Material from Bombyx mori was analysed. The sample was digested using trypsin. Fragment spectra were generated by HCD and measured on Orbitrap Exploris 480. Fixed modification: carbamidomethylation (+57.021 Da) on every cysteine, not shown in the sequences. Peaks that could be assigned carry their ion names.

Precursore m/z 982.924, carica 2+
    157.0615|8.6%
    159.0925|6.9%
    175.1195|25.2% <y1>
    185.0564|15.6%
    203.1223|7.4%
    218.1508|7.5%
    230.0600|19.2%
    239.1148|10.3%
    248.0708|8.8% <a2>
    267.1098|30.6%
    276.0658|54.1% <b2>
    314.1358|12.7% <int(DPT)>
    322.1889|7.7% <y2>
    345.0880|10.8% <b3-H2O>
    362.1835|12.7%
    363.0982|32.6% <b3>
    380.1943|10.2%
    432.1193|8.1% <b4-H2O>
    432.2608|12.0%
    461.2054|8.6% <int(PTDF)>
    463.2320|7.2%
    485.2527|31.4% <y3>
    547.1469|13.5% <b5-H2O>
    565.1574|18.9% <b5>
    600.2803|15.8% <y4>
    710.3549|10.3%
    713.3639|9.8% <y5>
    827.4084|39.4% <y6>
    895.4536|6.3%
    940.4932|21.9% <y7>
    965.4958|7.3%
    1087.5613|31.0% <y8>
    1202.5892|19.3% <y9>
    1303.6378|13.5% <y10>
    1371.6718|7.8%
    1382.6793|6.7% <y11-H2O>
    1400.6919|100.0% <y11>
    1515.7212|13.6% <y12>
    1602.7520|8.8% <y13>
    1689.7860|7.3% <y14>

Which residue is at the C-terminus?
Arginine, i.e. R.

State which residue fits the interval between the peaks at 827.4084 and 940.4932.
Difference 113.0848, in line with leucine or isoleucine (L/I) (residue mass 113.0841).

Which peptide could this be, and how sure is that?
CDSSDPTDFINLDYFR, 0.99

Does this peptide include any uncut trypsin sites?
Zero.

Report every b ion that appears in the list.
b2, b3 and b5.

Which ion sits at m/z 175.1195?
The ion y1 accounts for m/z 175.1195: the last residue (R), charge 1+.